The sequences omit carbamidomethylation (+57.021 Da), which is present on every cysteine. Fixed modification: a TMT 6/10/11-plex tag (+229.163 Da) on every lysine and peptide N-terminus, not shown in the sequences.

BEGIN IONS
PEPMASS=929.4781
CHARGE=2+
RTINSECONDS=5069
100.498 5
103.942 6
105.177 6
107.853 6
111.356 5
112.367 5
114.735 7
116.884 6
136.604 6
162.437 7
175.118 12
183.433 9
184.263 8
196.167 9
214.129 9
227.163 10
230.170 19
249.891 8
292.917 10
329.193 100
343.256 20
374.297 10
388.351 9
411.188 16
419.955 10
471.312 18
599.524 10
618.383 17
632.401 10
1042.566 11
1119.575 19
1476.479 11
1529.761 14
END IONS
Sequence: IQFVGACNPPTDPGR
Posterior probability: 90%
Modified residues: only the fixed ones
Molecular formula: C78[13C]4H129N22[15N]O24S
Error: +0.6 ppm
Share of listed intensity explained: 57%
Bond coverage: 6 of 14
Protein's organism: Felis catus
Precursor neutral mass: 1856.942 Da
Peak annotations: [(175.118, "y(1)"), (214.129, "y(2)-H2O"), (230.170, "whole tag"), (329.193, "y(3)"), (343.256, "b(1)"), (411.188, "int. PPTD"), (471.312, "b(2)"), (618.383, "b(3)"), (1119.575, "b(8)"), (1529.761, "b(12)")]

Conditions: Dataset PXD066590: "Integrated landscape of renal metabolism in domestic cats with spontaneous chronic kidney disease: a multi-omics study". Species of origin: Felis catus. Enzyme used for proteolysis: trypsin. Spectra were acquired on Orbitrap Fusion Lumos.